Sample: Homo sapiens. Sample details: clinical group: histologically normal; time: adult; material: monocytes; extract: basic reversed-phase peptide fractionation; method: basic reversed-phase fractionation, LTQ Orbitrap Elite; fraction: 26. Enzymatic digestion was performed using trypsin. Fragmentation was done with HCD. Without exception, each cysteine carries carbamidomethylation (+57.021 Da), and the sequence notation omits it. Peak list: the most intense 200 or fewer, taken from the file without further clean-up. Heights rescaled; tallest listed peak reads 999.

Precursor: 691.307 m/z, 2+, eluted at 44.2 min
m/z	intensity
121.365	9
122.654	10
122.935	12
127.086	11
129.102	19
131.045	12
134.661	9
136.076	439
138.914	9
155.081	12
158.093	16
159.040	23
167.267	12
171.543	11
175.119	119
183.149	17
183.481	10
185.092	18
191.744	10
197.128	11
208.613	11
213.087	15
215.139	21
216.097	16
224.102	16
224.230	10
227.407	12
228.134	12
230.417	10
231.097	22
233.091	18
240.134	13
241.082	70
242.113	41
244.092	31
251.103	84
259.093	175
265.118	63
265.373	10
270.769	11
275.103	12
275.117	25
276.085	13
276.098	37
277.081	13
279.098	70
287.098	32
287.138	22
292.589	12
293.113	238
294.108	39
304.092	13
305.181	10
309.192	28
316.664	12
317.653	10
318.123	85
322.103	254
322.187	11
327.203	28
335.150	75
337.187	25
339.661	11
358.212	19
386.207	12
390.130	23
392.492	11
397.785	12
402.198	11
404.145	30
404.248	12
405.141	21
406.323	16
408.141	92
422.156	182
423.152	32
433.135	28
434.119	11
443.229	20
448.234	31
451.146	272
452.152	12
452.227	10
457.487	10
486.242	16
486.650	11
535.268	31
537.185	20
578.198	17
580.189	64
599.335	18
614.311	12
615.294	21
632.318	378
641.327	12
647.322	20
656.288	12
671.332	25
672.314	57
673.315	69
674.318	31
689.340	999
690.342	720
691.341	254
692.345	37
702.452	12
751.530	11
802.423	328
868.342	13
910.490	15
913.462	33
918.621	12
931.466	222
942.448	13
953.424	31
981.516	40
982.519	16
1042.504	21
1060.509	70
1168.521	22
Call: [+43.0058]-DYEEIGPSICR [very strong]
Mods: carbamylation on the N-terminus
Chemical formula: C57H88N16O22S
Matched intensity: 80%
Protein: Actin-related protein 3 (ACTR3, P61158)
Taxon: Homo sapiens
Order not shown by the fragments: none
Peak annotations: [(689.340, "y6"), (690.342, "y6 iso1"), (136.076, "Imm-Y"), (632.318, "y5"), (802.423, "y7"), (451.146, "b3"), (322.103, "b2"), (691.341, "y6 iso2"), (293.113, "int YE"), (931.466, "y8"), (422.156, "int YEE"), (259.093, "int EE"), (175.119, "y1"), (318.123, "y2-NH3"), (335.150, "y2"), (241.082, "int EE-H2O"), (1060.509, "y9"), (580.189, "b4"), (265.118, "int YE-CO"), (672.314, "y6-NH3"), (242.113, "int GPS"), (294.108, "a2"), (692.345, "y6 iso3"), (913.462, "y8-H2O"), (423.152, "a3"), (535.268, "y4"), (448.234, "y3"), (404.145, "int YEE-H2O"), (433.135, "b3-H2O"), (671.332, "y6-H2O"), (159.040, "b1"), (231.097, "int EE-CO"), (615.294, "y5-NH3"), (1042.504, "y9-H2O"), (185.092, "int PS"), (224.102, "int GPS-H2O"), (158.093, "y1-NH3"), (304.092, "b2-H2O"), (275.103, "int YE-H2O"), (614.311, "y5-H2O"), (452.152, "b3 iso1"), (316.664, "y5++"), (131.045, "a1"), (155.081, "int GP"), (127.086, "int GP-CO")]